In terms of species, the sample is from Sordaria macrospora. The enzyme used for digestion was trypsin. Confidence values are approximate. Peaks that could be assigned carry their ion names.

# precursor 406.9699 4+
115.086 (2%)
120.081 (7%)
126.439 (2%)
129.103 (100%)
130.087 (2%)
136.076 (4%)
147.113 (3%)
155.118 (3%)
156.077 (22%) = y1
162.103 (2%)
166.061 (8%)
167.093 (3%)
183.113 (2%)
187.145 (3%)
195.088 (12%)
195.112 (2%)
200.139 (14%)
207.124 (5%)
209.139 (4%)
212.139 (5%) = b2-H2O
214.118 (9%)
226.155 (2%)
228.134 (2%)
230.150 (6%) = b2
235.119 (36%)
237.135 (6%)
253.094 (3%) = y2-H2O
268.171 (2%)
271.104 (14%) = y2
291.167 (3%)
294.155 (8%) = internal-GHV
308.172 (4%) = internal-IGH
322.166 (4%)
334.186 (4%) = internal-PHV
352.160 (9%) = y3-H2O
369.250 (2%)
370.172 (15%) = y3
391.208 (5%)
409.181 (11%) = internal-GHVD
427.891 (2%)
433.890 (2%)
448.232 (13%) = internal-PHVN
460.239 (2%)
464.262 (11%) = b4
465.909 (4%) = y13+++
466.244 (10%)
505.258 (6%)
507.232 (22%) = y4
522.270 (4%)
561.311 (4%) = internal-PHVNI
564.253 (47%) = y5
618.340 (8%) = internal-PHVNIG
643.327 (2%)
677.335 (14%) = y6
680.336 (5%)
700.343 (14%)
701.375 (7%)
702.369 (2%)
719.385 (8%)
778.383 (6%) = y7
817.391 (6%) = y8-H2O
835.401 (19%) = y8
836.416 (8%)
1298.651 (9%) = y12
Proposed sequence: TKPHVNIGTIGHVDH
Posterior probability: 98%
Formula: C71H113N23O21
Calculated monoisotopic mass: 1623.8481 Da
Intensity explained: 45%
Measured neutral mass: 1623.850 Da
Order not fixed by the main ion series: T1-K2, V5-I7